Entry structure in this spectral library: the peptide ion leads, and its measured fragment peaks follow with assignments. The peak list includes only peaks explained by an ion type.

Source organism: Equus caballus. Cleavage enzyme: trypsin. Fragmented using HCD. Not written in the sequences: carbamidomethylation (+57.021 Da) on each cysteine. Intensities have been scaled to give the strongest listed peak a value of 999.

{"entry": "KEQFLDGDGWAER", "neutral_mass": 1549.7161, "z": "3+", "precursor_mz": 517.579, "ms2": [[158.093, 97, "y1-NH3+"], [159.092, 644, "imm(W)"], [173.056, 116, "int DG"], [173.092, 92, "int AE-CO"], [175.119, 640, "y1+"], [201.087, 90, "int AE"], [201.123, 179, "int LD-CO"], [216.113, 93, "int GW-CO"], [229.118, 75, "int LD"], [240.133, 167, "b2-H2O+"], [244.108, 92, "int GW"], [258.146, 85, "b2+"], [272.630, 68, "y4-NH3++"], [286.154, 40, "y2-H2O+"], [287.137, 32, "y2-NH3+"], [304.163, 167, "y2+"], [358.172, 76, "y3-NH3+"], [368.192, 101, "b3-H2O+"], [369.178, 39, "b3-NH3+"], [375.199, 999, "y3+"], [386.203, 120, "b3+"], [387.164, 34, "y7-NH3++"], [505.275, 39, "a4+"], [515.261, 101, "b4-H2O+"], [533.273, 246, "b4+"], [561.278, 208, "y4+"], [618.297, 428, "y5+"], [646.353, 78, "b5+"], [772.341, 79, "y7-H2O+"], [790.345, 167, "y7+"], [887.361, 85, "y8-H2O+"], [905.371, 129, "y8+"]]}
Estimated confidence: confident, 99%

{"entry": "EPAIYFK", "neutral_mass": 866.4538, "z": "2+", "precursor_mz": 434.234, "ms2": [[141.102, 49, "int PA-CO"], [147.113, 807, "y1+"], [157.133, 803, "int AI-CO"], [169.097, 85, "int PA"], [185.129, 157, "int AI"], [199.108, 35, "a2+"], [209.092, 681, "b2-H2O+"], [276.170, 146, "y2-H2O+"], [277.154, 124, "y2-NH3+"], [280.128, 14, "b3-H2O+"], [282.180, 49, "int PAI"], [283.144, 605, "int YF-CO"], [294.181, 999, "y2+"], [311.139, 139, "int YF"], [348.192, 221, "int AIY"], [361.199, 45, "y6-NH3++"], [369.712, 45, "y6++"], [393.214, 51, "b4-H2O+"], [445.247, 19, "int PAIY"], [457.244, 835, "y3+"], [495.263, 11, "int AIYF"], [570.329, 207, "y4+"], [641.365, 377, "y5+"]]}
Estimated confidence: confident, 99%

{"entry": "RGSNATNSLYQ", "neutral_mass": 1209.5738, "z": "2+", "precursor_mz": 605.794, "ms2": [[147.076, 984, "y1+"], [293.115, 130, "y2-NH3+"], [310.140, 472, "y2+"], [385.683, 177, "b8-H2O++"], [394.686, 122, "b8++"], [486.245, 54, "b5+"], [701.341, 171, "b7+"], [760.369, 272, "a8+"], [770.352, 241, "b8-H2O+"], [788.363, 581, "b8+"], [873.454, 999, "a9+"], [901.449, 507, "b9+"], [1036.516, 482, "a10+"], [1064.524, 156, "b10+"]]}
Estimated confidence: confident, 99%

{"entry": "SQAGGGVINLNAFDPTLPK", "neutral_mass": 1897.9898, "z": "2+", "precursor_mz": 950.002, "ms2": [[147.113, 90, "y1+"], [186.088, 46, "int NA"], [198.088, 40, "b2-H2O+"], [199.071, 61, "b2-NH3+"], [216.098, 454, "b2+"], [226.155, 150, "y2-H2O+"], [228.134, 99, "int IN"], [243.109, 101, "int AGGG"], [244.166, 731, "y2+"], [269.124, 36, "b3-H2O+"], [271.140, 102, "int GGGV"], [287.134, 130, "b3+"], [294.181, 95, "int PTL-H2O"], [312.190, 62, "int PTL"], [326.146, 51, "b4-H2O+"], [342.178, 156, "int NLN"], [357.251, 95, "y3+"], [384.224, 41, "int GVIN"], [413.217, 57, "int NLNA"], [440.188, 156, "b6-H2O+"], [448.182, 55, "int NAFD"], [458.201, 67, "b6+"], [529.274, 93, "a7+"], [537.344, 55, "y5-H2O+"], [539.258, 96, "b7-H2O+"], [540.241, 90, "b7-NH3+"], [555.350, 999, "y5+"], [557.269, 92, "b7+"], [652.345, 39, "b8-H2O+"], [670.375, 115, "y6+"], [817.442, 86, "y7+"], [888.483, 103, "y8+"], [1002.524, 186, "y9+"], [1115.607, 97, "y10+"], [1212.627, 36, "y11-NH3+"], [1229.654, 172, "y11+"], [1342.741, 162, "y12+"]]}
Estimated confidence: confident, 99%

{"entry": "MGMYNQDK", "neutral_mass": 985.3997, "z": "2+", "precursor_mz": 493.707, "ms2": [[147.113, 684, "y1+"], [161.074, 280, "a2+"], [189.070, 721, "b2+"], [243.109, 211, "int NQ"], [244.131, 66, "y2-H2O+"], [262.140, 292, "y2+"], [278.114, 260, "int YN"], [320.111, 77, "b3+"], [352.132, 67, "int GMY"], [358.136, 154, "int NQD"], [372.190, 322, "y3-H2O+"], [373.173, 478, "y3-NH3+"], [390.198, 236, "y3+"], [487.215, 223, "y4-NH3+"], [504.240, 673, "y4+"], [521.200, 70, "int YNQD"], [650.280, 172, "y5-NH3+"], [667.303, 875, "y5+"], [798.344, 195, "y6+"], [838.339, 79, "y7-NH3+"], [855.367, 999, "y7+"]]}
Estimated confidence: confident, 99%

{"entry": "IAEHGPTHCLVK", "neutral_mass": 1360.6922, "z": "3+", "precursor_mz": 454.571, "ms2": [[147.113, 999, "y1+"], [157.134, 408, "a2+"], [185.129, 246, "b2+"], [226.119, 65, "b4++"], [246.181, 300, "y2+"], [320.136, 179, "int AEH-H2O"], [324.128, 101, "int EHG"], [338.145, 271, "int AEH"], [350.183, 100, "y9+++"], [502.226, 202, "b9++"], [519.295, 235, "y4+"], [524.772, 329, "y9++"], [624.812, 166, "y11++"], [656.356, 153, "y5+"], [757.402, 106, "y6+"], [854.456, 265, "y7+"], [911.481, 569, "y8+"]]}
Estimated confidence: confident, 99%